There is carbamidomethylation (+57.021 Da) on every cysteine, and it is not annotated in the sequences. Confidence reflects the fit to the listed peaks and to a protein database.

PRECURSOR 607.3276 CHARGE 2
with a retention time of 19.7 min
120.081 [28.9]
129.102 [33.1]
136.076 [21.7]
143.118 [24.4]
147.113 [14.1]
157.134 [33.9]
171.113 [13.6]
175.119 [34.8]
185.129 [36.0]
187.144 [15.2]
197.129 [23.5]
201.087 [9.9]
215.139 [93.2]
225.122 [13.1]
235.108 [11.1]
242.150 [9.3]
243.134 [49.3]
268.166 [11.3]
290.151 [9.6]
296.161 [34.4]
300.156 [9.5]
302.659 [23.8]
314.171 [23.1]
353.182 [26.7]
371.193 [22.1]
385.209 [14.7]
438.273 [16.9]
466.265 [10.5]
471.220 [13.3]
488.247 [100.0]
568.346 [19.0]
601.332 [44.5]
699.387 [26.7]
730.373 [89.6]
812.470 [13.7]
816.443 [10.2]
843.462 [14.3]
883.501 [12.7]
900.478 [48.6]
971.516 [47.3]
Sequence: ELAGIEIPSER
Chance of being right: 99%
Mods: none
Elemental formula: C52H88N14O19
Precursor error: +4.6 ppm
Intensity explained: 71%
Backbone bonds with an ion: 7 of 10
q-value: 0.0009
From protein: Uncharacterized protein (LOC100823061, A0A0Q3MQP5)
Residues: 203-213
Protein's organism: Brachypodium distachyon
Neutral mass: 1212.641 Da
Order not shown by the fragments: E1-L2, P8-E10
Fragment annotation: y1 = 175.119; y4 = 488.247; y5 = 601.332; y6 = 730.373; y7 = 843.462; y8 = 900.478; y9 = 971.516; b2 = 243.134; b3 = 314.171; b4 = 371.193; y4-NH3 = 471.220; b2-H2O = 225.122; b3-H2O = 296.161; b4-H2O = 353.182; b5-H2O = 466.265; a2 = 215.139; internal GI-CO = 143.118; internal LA-CO = 157.134; internal GI = 171.113; internal LA = 185.129; internal LAG = 242.150; internal GIE = 300.156

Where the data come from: The specimen is from Brachypodium distachyon. Digestion enzyme: trypsin. The mass spectrometer used was Q Exactive HF, with HCD as the fragmentation method.